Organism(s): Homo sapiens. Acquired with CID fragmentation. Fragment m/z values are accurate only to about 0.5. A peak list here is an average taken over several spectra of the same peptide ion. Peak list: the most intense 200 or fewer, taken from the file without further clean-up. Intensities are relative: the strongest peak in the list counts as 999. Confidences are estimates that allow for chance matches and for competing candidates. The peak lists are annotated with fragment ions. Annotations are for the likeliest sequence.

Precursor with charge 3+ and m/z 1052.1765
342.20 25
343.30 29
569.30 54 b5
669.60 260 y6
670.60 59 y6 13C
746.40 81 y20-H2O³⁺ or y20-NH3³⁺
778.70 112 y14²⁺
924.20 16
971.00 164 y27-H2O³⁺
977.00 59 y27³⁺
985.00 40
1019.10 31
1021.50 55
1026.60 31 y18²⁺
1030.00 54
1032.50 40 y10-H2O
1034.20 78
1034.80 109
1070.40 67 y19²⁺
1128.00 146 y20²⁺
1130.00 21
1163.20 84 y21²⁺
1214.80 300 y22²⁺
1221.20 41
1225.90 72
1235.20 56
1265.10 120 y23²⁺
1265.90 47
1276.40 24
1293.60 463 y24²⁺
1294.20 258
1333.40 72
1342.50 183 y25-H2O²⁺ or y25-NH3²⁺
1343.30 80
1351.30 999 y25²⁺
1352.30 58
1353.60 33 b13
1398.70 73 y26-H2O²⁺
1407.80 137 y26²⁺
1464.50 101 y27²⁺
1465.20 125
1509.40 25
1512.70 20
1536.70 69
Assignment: LLNLDGTCADSYSFVFSRDPNGLPPEAQK 90%
Molecular formula: C139H212N36O46S
Calculated mass: 3153.5077 Da
Explained intensity: 72%
Backbone bonds with an ion: 13 of 28
Protein match: Retinol-binding protein 4 (RBP4, P02753)
Residues: 140-168